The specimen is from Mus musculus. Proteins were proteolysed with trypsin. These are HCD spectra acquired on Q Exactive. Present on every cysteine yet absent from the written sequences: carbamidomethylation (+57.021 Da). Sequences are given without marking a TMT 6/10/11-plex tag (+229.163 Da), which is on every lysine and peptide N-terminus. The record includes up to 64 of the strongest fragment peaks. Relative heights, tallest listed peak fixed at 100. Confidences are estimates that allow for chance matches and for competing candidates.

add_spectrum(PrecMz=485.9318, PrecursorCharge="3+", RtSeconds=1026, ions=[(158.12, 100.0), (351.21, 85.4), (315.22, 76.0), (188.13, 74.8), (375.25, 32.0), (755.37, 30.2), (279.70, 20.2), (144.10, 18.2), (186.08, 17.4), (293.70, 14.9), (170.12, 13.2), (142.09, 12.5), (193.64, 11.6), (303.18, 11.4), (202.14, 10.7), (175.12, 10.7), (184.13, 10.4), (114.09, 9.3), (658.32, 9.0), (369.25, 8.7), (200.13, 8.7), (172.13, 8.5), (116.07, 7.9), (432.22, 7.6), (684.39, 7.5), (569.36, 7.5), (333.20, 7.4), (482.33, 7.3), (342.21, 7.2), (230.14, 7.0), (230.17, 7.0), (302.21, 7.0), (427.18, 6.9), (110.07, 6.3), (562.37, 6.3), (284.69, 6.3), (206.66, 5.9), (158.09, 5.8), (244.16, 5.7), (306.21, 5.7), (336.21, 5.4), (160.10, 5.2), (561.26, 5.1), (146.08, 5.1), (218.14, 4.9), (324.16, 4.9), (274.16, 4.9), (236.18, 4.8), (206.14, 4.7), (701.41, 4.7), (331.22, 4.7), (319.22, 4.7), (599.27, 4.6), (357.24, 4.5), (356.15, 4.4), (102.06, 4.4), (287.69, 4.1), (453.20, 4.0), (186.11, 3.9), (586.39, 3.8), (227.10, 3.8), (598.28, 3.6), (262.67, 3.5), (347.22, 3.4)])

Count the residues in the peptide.
The peptide is 11 residues long.

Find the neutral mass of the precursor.
M = (m/z − 1.00728) × 3 = 1454.774 Da.

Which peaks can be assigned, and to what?
175.12 y1, 303.18 y3, 432.22 y4, 561.26 y5, 658.32 y6, 755.37 y7, 193.64 b1++, 586.39 b3, 293.70 b3++, 701.41 b4, 351.21 b4++, 158.09 y1-NH3, 482.33 b2-NH3, 569.36 b3-NH3, 284.69 b3-H2O++, 684.39 b4-NH3, 342.21 b4-H2O++, 324.16 PPE internal, 356.15 PEE internal, 453.20 PPEE internal, 102.06 E immonium, 230.17 tag ion

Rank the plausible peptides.
RLSDPPEEAGR
Probability: 0.99
Lower-ranked matches: none in contention

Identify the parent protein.
COX assembly mitochondrial protein 2 homolog (Cmc2, Q8K199), residues 69 to 79.

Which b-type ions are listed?
b1, b3 and b4.

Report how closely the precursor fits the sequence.
The expected m/z is 485.9300, making the error +3.8 ppm.